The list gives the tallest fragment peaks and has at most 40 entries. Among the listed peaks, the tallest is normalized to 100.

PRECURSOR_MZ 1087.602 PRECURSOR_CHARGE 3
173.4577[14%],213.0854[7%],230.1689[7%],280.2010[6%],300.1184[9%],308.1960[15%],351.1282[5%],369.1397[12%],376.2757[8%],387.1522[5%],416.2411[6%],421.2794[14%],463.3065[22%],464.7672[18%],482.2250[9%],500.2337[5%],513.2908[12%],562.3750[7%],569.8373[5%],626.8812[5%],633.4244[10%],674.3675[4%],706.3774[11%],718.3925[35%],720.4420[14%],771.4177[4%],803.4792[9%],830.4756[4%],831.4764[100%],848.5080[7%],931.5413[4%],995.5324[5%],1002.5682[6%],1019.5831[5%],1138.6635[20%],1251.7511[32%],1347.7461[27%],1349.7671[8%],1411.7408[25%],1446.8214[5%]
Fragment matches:
376.28  y1
463.31  y2
562.38  y3
720.44  y5
848.51  y6
995.53  y7
1411.74  y11
706.38  y11^2
718.39  b5
831.48  b6
1138.66  b9
1251.75  b10
416.24  y6-17^2
931.54  y7-64
1347.75  y11-64
1446.82  y12-64
803.48  a6
213.09  int(PD)
300.12  int(PDS)
308.20  int(LPP)
387.15  int(PDSS)
421.28  int(LPPL)
500.23  int(PDSSI)
230.17  cleaved tag
Candidate sequences:
- [TMT6plex]-ATTTNLPPLLPDSSIVPFTAM[Oxidation]QSAVSK[TMT6plex] (very likely, 90%)
Modifications: a TMT 6/10/11-plex tag on the N-terminus, oxidation on M21 and a TMT 6/10/11-plex tag on K27
Calculated monoisotopic mass: 3259.7780 Da
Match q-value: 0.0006
Measured neutral mass: 3259.784 Da
Residues the ladder does not order: A1-N5, P7-L9, P11-V16, P17-A20, S23-A24

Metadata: The sample was taken from Arabidopsis thaliana. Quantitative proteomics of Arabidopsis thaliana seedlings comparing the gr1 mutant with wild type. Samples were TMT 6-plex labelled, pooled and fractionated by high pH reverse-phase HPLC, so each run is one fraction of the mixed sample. Proteolytic enzyme: trypsin. Recorded with HCD fragmentation (instrument: Q Exactive).